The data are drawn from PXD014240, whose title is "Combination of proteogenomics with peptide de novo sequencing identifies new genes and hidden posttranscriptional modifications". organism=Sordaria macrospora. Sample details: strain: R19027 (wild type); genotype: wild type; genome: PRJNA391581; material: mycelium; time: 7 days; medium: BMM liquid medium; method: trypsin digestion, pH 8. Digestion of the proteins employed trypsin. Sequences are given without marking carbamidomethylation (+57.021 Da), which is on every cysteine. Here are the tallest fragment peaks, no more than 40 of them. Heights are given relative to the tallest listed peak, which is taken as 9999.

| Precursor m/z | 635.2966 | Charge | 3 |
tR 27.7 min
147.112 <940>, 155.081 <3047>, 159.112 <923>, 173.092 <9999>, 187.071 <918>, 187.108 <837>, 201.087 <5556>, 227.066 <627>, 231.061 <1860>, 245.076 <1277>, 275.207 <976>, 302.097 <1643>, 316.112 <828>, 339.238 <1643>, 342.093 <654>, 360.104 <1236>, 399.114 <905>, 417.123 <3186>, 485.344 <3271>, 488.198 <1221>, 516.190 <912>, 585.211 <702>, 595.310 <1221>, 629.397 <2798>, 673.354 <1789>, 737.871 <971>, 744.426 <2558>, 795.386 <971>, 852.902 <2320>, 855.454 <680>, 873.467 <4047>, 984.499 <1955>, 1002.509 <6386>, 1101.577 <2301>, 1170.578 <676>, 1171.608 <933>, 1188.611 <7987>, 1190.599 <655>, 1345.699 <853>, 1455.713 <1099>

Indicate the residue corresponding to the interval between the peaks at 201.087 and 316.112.
It works out to 115.025, which fits aspartate (D) (residue mass 115.027).

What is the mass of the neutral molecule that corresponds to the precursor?
By the relation M = (m/z − 1.00728) × 3, M is 1902.868 Da.

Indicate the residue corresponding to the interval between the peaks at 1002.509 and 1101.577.
Taking the difference yields 99.068, in agreement with valine (V), residue mass 99.068.

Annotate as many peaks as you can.
y1 +K 147.112, y2 +K 275.207, y4 +PL 485.344, y6 +GS 629.397, y7 +D 744.426, y8 +E 873.467, y9 +E 1002.509, y10 +V 1101.577, y11 +S 1188.611, b2 +AE 201.087, b3 +D 316.112, y8-H2O 855.454, y9-H2O 984.499, a2 173.092, internal VS-CO 159.112, internal EG 187.071, internal VS 187.108, internal ED-H2O 227.066, internal DD 231.061, internal ED 245.076, internal DEG 302.097, internal PLK 339.238, internal EDD-H2O 342.093, internal EDD 360.104, internal DDEG 417.123

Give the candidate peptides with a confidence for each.
#1 AEDDEGVSVEEDGSPLKK, probability 0.99